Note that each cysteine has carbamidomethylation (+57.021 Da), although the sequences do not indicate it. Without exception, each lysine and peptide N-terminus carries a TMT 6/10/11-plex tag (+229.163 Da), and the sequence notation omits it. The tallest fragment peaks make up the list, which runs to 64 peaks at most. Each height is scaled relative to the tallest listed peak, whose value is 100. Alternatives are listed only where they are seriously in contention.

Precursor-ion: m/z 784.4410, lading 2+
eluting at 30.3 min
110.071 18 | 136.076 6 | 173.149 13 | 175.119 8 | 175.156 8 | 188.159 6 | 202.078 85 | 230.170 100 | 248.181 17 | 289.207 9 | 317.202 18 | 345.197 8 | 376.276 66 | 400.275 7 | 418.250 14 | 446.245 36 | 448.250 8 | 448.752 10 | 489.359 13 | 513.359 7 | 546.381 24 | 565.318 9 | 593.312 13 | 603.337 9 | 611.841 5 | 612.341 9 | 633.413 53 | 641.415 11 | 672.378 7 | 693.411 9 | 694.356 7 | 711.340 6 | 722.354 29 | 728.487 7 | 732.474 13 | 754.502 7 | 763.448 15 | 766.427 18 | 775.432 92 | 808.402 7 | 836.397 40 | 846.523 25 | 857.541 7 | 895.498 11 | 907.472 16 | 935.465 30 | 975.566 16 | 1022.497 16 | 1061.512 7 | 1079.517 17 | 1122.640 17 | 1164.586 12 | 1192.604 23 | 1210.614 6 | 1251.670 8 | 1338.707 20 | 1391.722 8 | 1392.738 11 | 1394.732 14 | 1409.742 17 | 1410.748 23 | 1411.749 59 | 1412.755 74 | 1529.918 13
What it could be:
1. SEFENVSGLK, probability 99%
Mods: only the fixed ones
Calculated mass: 1566.8659 Da
Precursor error: +1.0 ppm
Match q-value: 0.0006
Protein: MCE family protein (EU348_21815, A0A411DTN3)
Measured neutral mass: 1566.867 Da
Order taken from the database: none
Fragment ions: {"230.170": "cleaved tag", "289.207": "a1", "317.202": "b1", "376.276": "y1", "418.250": "a2", "446.245": "b2", "489.359": "y2", "546.381": "y3", "565.318": "a3", "593.312": "b3", "633.413": "y4", "694.356": "a4", "722.354": "b4", "732.474": "y5", "775.432": "prec-H2O²⁺", "808.402": "a5", "836.397": "b5", "846.523": "y6", "907.472": "a6", "935.465": "b6", "975.566": "y7", "1022.497": "b7", "1061.512": "b8-H2O", "1079.517": "b8", "1122.640": "y8", "1192.604": "b9", "1251.670": "y9"}

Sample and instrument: Derived from Chryseobacterium sp. P567. Sample details: strain: WX1; material: cells; time: 24 h; medium: doxycycline degradation medium. Proteins were cut into peptides with trypsin. Spectra were recorded on Orbitrap Exploris 480 using HCD fragmentation.